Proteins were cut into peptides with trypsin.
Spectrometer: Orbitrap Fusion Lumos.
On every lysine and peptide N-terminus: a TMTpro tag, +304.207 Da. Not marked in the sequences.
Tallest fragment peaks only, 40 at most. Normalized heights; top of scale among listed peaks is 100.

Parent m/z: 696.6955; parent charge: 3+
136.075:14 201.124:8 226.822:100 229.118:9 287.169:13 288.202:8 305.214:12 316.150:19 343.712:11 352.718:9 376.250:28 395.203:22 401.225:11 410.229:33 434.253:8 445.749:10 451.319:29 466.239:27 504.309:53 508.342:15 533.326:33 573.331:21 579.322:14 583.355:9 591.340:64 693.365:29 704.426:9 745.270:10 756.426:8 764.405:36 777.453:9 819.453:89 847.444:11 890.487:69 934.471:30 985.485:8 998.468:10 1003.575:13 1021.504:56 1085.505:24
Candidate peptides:
1) AQSLDALSSM(ox)ANIAGYR (prob. 99%)
Modified residues: oxidation on M10
Calculated monoisotopic mass: 2087.0642 Da
Mass error: +0.2 ppm
Intensity explained: 67%
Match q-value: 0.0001
Order not fixed by the main ion series: S9-M10, G15-R17
Matched peaks:
ion	m/z
Y immonium	136.075
int. SL	201.124
int. LD	229.118
tag ion	305.214
int. SLD	316.150
b1	376.250
y3	395.203
y4	466.239
b2	504.309
b3-H2O	573.331
y5	579.322
b3	591.340
y6	693.365
b4	704.426
y7	764.405
b5	819.453
y8-CH4SO	847.444
b6	890.487
y9-CH4SO	934.471
y9	998.468
b7	1003.575
y10-CH4SO	1021.504
y10	1085.505